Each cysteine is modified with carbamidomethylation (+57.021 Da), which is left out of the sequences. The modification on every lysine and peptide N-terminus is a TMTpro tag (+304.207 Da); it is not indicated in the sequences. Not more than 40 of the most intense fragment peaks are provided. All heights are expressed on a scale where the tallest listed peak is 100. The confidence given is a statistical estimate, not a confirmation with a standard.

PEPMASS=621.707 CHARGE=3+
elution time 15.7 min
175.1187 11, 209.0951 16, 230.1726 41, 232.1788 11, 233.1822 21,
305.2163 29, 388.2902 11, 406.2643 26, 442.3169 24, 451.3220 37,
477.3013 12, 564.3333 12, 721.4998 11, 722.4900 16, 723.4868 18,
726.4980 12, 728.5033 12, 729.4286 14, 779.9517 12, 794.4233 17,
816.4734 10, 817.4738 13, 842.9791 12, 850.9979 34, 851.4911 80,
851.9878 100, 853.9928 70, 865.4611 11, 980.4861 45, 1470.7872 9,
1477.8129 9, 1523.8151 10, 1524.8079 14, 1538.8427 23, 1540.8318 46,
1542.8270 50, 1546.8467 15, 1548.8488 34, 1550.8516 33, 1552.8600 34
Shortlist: {"TASTEADKK": "very high, 99%"}
Modified residues: only the fixed ones
Intensity explained: 22%
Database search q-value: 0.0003
Neutral mass: 1862.099 Da
Residues whose order the peaks leave open: T4-E5
Fragment annotation:
451.3220: y1
442.3169: y2^2
729.4286: y8^2
406.2643: b1
477.3013: b2
564.3333: b3
794.4233: b5
865.4611: b6
980.4861: b7
305.2163: cleaved tag

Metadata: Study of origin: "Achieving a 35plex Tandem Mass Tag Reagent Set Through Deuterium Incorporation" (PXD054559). The sample material stems from Homo sapiens. The sample: material: cells. The proteins underwent trypsin digestion. Precursors were fragmented using HCD.